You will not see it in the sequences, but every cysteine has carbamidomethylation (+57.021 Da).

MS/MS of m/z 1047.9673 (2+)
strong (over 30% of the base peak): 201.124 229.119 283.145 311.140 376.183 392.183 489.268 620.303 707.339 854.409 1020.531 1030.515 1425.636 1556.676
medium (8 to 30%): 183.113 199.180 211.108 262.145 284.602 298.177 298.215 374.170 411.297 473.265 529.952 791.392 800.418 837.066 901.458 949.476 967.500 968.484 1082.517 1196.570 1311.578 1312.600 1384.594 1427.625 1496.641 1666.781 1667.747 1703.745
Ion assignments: a2 (201.12); b2-H2O (211.11); b2 (229.12); internal YF-CO (283.15); internal YF (311.14); b3-H2O (374.17); y3 (376.18); b3 (392.18); y4 (489.27); y5 (620.30); y6 (707.34); y7 (854.41); y8-H2O (949.48); y8 (967.50); y9 (1082.52); y10 (1196.57); y12 (1425.64); y13 (1556.68); y14 (1703.75)
Candidate peptides:
1. EVYFMNDNDLFSMLNDK	confident, 99%
Precursor mass error: +6.0 ppm; Bond coverage: 12 of 16; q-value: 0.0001; Precursor neutral mass: 2093.920 Da

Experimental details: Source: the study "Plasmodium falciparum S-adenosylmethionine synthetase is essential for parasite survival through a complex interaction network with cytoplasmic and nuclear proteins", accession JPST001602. Sample details: organism: Plasmodium falciparum; strain: NF54; extract: streptavidin pull-down of biotinylated proteins; method: nanoLC-MS/MS Orbitrap Exploris 480 DDA positive mode. Protease used: trypsin. The data were collected using HCD fragmentation.